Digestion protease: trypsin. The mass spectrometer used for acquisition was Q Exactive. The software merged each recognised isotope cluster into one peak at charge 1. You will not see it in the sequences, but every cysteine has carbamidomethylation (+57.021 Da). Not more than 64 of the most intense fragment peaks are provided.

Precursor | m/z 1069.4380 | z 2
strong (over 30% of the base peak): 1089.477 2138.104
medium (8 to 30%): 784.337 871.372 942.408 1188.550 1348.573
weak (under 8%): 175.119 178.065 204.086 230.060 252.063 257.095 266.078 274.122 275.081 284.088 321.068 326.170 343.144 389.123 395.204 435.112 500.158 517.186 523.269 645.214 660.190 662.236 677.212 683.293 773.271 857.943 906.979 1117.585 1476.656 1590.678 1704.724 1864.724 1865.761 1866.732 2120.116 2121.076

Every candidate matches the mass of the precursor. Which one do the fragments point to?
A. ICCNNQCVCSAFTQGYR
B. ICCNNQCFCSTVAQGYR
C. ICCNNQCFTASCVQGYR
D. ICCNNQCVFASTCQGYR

D, which is ICCNNQCVFASTCQGYR. A count of matched b and y ions gives 12 for A, 11 for B, 11 for C and 14 for D.

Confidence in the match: very high
Peak annotations:
1089.48 y_9
1348.57 y_11
871.37 y_7
942.41 y_8
1188.55 y_10
784.34 y_6
1590.68 y_13
683.29 y_5
175.12 y_1
274.12 b_2
395.20 y_3
1704.72 y_14
435.11 int. CCN
773.27 b_6-NH3
662.24 b_5
321.07 int. CC
275.08 int. CN
523.27 y_4
389.12 int. CNN
645.21 b_5-NH3
517.19 int. CNNQ